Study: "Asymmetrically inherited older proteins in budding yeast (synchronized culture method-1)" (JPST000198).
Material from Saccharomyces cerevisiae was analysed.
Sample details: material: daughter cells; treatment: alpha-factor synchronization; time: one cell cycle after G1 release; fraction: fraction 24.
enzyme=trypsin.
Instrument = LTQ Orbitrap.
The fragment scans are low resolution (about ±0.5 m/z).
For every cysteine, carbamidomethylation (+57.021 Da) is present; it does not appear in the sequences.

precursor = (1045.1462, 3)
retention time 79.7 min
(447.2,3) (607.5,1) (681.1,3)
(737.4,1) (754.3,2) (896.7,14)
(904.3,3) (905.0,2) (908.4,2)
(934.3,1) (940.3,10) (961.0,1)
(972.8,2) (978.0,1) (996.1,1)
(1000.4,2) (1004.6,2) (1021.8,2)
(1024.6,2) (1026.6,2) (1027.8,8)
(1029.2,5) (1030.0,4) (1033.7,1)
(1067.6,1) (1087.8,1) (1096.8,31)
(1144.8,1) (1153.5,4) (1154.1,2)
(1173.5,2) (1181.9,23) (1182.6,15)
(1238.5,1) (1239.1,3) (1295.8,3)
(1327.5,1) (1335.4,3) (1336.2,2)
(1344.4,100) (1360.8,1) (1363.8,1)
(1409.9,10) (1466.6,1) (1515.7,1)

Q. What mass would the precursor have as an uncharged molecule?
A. 3132.417 Da. Working: subtract the proton mass 1.00728 from the m/z, then multiply by 3.

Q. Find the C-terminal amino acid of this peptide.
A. Arginine (R).

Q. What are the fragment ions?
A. 1000.4 y9, 681.1 y12^2 +FGR, 904.3 y16^2, 1096.8 y20^2, 1153.5 y21^2 +N, 1181.9 y22^2 +G, 1295.8 y24^2 +NI, 1344.4 y25^2 +P, 896.7 y25^3, 1409.9 y26^2 +M, 940.3 y26^3, 447.2 b4, 754.3 b7-NH3

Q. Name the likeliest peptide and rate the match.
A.
1) NSNMPNIGNPSSINMSDFGRPPNNSSQTR	firm